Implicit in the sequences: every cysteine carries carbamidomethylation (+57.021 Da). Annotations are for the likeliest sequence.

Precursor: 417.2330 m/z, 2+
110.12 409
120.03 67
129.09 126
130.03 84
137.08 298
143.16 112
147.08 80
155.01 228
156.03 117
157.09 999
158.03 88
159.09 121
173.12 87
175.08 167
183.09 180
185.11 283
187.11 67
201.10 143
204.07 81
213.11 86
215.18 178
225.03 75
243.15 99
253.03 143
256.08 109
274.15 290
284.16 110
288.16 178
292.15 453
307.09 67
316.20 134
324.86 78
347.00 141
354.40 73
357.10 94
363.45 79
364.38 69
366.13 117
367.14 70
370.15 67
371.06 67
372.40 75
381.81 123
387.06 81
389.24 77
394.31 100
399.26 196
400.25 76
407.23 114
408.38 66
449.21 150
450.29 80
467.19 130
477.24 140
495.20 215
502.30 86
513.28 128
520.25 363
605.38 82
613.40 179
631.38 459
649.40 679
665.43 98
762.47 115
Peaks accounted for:
mz,ion
110.12,H immonium
137.08,y1-H2O
155.01,y1
157.09,a2
185.11,b2
274.15,y2-H2O
292.15,y2
381.81,y6^2
389.24,y3-H2O
407.23,y3
502.30,y4-H2O
520.25,y4
649.40,y5
762.47,y6
Assignment: ALELDHK[Label:13C(6)15N(2)] - almost certain
Chemical formula: C30[13C]6H60N8[15N]2O12
Theoretical neutral mass: 832.4534 Da
Mass error: -2.4 ppm
Matched intensity: 44%
Protein match: DnaJ homolog subfamily C member 7 (DNAJC7, Q99615)
Order not shown by the fragments: none

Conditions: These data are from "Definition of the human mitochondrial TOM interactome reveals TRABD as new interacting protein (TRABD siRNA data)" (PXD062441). Derived from Homo sapiens. Sample conditions: strain: HEK293 Flp-In T-REx; material: whole cell lysate; medium: SILAC DMEM high glucose with 10% dialyzed FBS; time: 72 h after siRNA transfection; silac mix: TRABD siRNA versus non-targeting siRNA. Proteolysis: trypsin. The spectra come from Orbitrap Ascend, and fragmentation was by HCD. MS2 resolution: low (0.5 m/z tolerance).